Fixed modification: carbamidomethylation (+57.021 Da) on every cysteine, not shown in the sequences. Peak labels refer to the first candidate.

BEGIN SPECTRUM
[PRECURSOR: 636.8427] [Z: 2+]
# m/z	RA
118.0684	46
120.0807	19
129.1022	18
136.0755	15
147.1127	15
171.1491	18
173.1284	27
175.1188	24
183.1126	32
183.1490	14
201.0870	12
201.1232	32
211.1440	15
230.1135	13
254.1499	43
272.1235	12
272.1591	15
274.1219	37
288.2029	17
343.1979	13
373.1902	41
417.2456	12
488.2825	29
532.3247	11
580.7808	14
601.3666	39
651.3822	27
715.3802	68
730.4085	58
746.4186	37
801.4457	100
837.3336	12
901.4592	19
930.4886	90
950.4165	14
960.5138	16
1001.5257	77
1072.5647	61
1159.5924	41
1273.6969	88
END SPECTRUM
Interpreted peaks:
mz,ion
173.1284,a2
175.1188,y1
183.1126,b2-H2O
201.0870,int AE
201.1232,b2
230.1135,int SAA
254.1499,b3-H2O
272.1235,int AAE
272.1591,b3
288.2029,y2
343.1979,b4
417.2456,y3
488.2825,y4
601.3666,y5
730.4085,y6
801.4457,y7
930.4886,y8
1001.5257,y9
1072.5647,y10
1159.5924,y11
Candidate: LSAAEAEIAELR
P(correct): 0.99
Other candidates: nothing close
Calculated monoisotopic mass: 1271.6721 Da | Cleavages seen: 11 of 11 | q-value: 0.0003

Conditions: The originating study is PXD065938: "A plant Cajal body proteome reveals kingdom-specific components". Species of origin: Nicotiana benthamiana. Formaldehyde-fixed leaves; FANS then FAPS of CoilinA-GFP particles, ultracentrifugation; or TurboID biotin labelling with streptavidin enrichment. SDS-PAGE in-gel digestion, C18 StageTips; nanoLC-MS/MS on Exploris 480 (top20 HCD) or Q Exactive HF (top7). Sample conditions: material: leaf nuclear fractions and isolated Cajal bodies; extract: fluorescence-activated sorted nuclei and particles, crosslink reversed; method: label-free, Orbitrap Exploris 480, top20 HCD; pooled peak list. Protein digestion was performed with trypsin. Charge deconvolution was applied to those fragments whose charge was readable.